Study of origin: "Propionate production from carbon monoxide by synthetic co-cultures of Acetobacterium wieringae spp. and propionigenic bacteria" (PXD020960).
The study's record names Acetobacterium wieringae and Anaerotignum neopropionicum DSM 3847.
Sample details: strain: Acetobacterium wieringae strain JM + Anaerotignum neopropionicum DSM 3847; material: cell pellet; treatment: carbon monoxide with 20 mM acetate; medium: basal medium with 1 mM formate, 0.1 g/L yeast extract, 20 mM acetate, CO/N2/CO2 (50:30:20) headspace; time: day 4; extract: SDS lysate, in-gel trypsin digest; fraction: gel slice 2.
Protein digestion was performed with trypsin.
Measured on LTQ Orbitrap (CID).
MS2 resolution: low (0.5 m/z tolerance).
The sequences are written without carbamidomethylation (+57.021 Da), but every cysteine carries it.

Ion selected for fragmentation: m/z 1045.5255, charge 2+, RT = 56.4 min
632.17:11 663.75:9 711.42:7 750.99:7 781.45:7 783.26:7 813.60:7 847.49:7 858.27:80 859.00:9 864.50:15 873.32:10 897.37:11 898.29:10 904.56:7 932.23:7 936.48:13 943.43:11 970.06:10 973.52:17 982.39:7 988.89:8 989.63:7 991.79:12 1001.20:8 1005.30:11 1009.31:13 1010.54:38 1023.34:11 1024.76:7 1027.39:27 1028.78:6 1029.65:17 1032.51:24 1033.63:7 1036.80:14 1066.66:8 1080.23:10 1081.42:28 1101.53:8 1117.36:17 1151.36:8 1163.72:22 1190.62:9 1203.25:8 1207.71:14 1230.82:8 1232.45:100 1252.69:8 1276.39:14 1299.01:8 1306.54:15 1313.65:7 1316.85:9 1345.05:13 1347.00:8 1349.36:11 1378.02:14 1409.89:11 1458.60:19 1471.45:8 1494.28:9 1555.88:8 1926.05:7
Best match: AGVEQFLIDPGVLDVASSSW
Assignment confidence: 40%
Neutral mass: 2089.036 Da
Explained peaks: 750.99 = y7, 864.50 = y8, 1117.36 = y11, 1232.45 = y12, 1458.60 = y14, 632.17 = b6, 858.27 = b8, 973.52 = b9